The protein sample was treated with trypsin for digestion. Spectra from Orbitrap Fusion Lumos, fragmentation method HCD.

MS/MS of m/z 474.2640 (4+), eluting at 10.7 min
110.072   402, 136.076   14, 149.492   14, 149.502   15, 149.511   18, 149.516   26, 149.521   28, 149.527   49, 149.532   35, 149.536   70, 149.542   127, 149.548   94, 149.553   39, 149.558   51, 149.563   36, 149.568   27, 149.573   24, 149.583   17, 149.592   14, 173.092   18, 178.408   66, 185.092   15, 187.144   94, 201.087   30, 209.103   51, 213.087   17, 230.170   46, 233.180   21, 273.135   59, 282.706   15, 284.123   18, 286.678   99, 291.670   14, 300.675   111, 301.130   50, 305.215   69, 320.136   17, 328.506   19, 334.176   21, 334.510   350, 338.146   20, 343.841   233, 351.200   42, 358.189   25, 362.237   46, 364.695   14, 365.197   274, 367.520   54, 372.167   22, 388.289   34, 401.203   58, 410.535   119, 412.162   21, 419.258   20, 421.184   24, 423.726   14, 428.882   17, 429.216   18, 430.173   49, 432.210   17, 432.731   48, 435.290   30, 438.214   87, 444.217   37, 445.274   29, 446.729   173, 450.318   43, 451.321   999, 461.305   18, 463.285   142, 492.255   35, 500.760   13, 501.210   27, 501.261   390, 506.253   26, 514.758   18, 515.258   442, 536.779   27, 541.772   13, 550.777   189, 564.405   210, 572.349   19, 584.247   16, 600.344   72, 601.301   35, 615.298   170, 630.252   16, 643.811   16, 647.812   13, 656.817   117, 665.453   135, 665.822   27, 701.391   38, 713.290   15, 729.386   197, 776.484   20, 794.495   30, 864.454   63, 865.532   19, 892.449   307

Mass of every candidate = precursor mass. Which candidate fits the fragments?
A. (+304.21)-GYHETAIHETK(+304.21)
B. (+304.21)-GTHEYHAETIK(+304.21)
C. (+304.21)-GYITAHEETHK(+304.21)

Option B, (+304.21)-GTHEYHAETIK(+304.21). Ion matches (b and y): 4 for A, 22 for B and 2 for C.

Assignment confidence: 0.99
Annotation:
| m/z | ion |
|---|---|
| 110.072 | imm. H |
| 136.076 | imm. Y |
| 173.092 | int. AE-CO |
| 201.087 | int. AE |
| 209.103 | int. HA |
| 273.135 | int. YH-CO |
| 282.706 | y2^2+ |
| 291.670 | b3-H2O^2+ |
| 300.675 | b3^2+ |
| 301.130 | int. YH |
| 305.215 | tag ion |
| 320.136 | int. HAE-H2O |
| 338.146 | int. HAE |
| 343.841 | b6^3+ |
| 362.237 | b1 |
| 365.197 | b4^2+ |
| 367.520 | b7^3+ |
| 372.167 | int. YHA |
| 410.535 | b8^3+ |
| 412.162 | int. HEY-H2O |
| 430.173 | int. HEY |
| 435.290 | a2 |
| 444.217 | b9^3+ |
| 445.274 | b2-H2O |
| 446.729 | b5^2+ |
| 451.321 | y1 |
| 463.285 | b2 |
| 501.210 | int. EYHA |
| 506.253 | b6-H2O^2+ |
| 515.258 | b6^2+ |
| 541.772 | b7-H2O^2+ |
| 550.777 | b7^2+ |
| 564.405 | y2 |
| 572.349 | a3 |
| 600.344 | b3 |
| 615.298 | b8^2+ |
| 656.817 | b9-H2O^2+ |
| 665.453 | y3 |
| 665.822 | b9^2+ |
| 701.391 | a4 |
| 729.386 | b4 |
| 776.484 | y4-H2O |
| 794.495 | y4 |
| 864.454 | a5 |
| 865.532 | y5 |
| 892.449 | b5 |